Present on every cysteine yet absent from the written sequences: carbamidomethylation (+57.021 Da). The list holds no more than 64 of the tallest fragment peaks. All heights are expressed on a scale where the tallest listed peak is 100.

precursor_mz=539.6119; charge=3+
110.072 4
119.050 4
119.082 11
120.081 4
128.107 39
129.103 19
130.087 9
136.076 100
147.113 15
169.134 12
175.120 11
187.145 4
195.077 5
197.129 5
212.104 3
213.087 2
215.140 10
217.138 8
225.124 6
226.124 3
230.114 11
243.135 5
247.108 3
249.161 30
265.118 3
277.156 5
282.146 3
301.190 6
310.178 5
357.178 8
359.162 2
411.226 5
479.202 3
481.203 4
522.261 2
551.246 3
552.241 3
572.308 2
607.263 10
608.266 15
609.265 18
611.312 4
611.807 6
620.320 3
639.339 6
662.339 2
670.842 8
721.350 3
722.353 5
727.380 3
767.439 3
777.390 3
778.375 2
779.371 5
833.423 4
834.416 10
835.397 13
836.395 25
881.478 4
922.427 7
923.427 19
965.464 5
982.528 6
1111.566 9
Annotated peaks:
  147.113 y(1)
  310.178 y(2)
  411.226 y(3)
  639.339 y(5)
  767.439 y(6)
  881.478 y(7)
  982.528 y(8)
  1111.566 y(9)
  620.320 y(10)++
  670.842 y(11)++
  727.380 y(12)++
  277.156 b(2)
  129.103 y(1)-H2O
  130.087 y(1)-NH3
  522.261 y(4)-H2O
  611.312 y(10)-H2O++
  611.807 y(10)-NH3++
  249.161 a(2)
  136.076 Imm-Y
Rank 1: YLTQETNKVETYK
Assignment confidence: very high, 99%
Runners-up: none close
Explained intensity: 42% | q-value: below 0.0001 | Protein: Parathyroid hormone-related protein (PTHLH, P12272) | Observed mass: 1615.814 Da

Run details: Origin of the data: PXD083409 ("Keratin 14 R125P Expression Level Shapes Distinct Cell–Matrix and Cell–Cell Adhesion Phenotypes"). Sampled organism(s): Homo sapiens. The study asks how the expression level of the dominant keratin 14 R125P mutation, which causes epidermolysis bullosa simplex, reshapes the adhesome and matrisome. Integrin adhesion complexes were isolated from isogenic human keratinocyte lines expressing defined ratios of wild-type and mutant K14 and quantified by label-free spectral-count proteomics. Recorded for this sample: material: integrin adhesion complexes from keratinocytes; time: 72 h culture; extract: DTBP-crosslinked integrin adhesion complex isolation, in-gel trypsin digestion. Protein cleavage by trypsin. The mass spectrometer was Q Exactive HF.